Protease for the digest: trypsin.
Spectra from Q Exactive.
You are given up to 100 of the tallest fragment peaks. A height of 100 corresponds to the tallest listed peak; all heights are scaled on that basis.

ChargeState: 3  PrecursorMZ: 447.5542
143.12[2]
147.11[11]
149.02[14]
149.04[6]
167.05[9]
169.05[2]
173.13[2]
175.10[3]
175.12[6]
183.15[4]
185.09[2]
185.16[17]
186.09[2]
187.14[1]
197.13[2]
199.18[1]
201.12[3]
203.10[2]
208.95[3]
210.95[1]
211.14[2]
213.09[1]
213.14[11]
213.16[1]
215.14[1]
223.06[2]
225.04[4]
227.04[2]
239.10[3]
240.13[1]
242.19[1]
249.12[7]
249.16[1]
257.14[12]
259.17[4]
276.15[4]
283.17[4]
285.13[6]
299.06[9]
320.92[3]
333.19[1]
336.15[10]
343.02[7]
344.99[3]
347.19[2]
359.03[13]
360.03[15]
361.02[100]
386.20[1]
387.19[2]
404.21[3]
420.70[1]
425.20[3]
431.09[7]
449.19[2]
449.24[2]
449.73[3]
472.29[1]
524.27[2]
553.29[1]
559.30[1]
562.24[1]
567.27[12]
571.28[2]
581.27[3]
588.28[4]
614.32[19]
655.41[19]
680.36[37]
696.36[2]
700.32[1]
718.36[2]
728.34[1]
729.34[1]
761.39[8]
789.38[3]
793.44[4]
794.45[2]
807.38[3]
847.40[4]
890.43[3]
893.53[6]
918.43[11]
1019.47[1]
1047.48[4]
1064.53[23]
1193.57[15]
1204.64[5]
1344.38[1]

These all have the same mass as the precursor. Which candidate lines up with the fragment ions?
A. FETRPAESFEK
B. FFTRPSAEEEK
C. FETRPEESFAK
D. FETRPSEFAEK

Option D.

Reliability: secure
Marked peaks: 147.11 [y1 +K], 276.15 [y2 +E], 347.19 [y3 +A], 807.38 [y7], 1064.53 [y9 +TR], 1193.57 [y10 +E], 718.36 [b6], 847.40 [b7 +E], 588.28 [y10-H2O++], 249.12 [a2]